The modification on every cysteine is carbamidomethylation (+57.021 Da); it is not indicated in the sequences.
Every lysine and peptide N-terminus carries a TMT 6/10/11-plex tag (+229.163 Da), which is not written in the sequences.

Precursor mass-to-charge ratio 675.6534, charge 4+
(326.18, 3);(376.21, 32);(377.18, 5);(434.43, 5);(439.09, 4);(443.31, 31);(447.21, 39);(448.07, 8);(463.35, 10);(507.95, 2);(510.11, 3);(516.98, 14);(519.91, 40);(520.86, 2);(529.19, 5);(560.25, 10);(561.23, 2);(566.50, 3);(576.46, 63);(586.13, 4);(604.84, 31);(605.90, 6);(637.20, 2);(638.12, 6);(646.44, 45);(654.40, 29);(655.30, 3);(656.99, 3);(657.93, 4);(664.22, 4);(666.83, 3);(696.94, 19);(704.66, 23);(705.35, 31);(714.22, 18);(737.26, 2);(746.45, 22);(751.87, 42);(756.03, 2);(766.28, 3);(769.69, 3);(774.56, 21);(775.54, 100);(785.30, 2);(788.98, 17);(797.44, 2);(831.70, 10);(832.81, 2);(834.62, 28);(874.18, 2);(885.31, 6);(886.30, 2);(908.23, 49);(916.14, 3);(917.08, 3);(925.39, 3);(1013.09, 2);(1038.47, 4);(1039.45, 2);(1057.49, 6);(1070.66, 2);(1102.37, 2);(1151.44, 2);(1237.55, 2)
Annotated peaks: b10²⁺ at 576.46 | b16²⁺ at 908.23 | y9²⁺ at 646.44 | b9²⁺ at 519.91 | y2 at 447.21 | y1 at 376.21 | b13²⁺ at 705.35 | b11²⁺ at 604.84 | y6²⁺ at 443.31 | b12²⁺ at 654.40 | b15²⁺ at 834.62 | y11²⁺ at 746.45 | y10²⁺ at 696.94 | y7²⁺ at 516.98 | y13²⁺ at 831.70 | y3 at 560.25 | b8²⁺ at 463.35 | y2 iso1 at 448.07 | y1 iso1 at 377.18 | b9 at 1038.47 | b8 at 925.39 | y8²⁺ at 566.50 | b19²⁺ at 1070.66 | b9 iso1 at 1039.45 | b18²⁺ at 1013.09 | b6 at 797.44 | y3 iso1 at 561.23
First choice: LINGGIAGLIGVTCVFPIDLAK - 99%
Calculated monoisotopic mass: 2698.5861 Da
Error: -0.6 ppm
Explained intensity: 62%
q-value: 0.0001
Protein match: Mitochondrial glutamate carrier 1 (Slc25a22, Q9D6M3)
Taxon: Mus musculus
Residues whose order the peaks leave open: L1-I6, A7-G8, P17-I18

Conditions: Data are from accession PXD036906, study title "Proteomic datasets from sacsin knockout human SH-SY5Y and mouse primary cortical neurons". The specimen is from Mus musculus. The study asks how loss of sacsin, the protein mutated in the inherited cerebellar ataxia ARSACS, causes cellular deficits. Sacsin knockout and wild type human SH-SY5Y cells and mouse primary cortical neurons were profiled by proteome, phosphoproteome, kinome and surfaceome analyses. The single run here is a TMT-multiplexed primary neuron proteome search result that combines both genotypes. Enzyme: trypsin. The data were collected using CID fragmentation. MS2 resolution: low (0.5 m/z tolerance).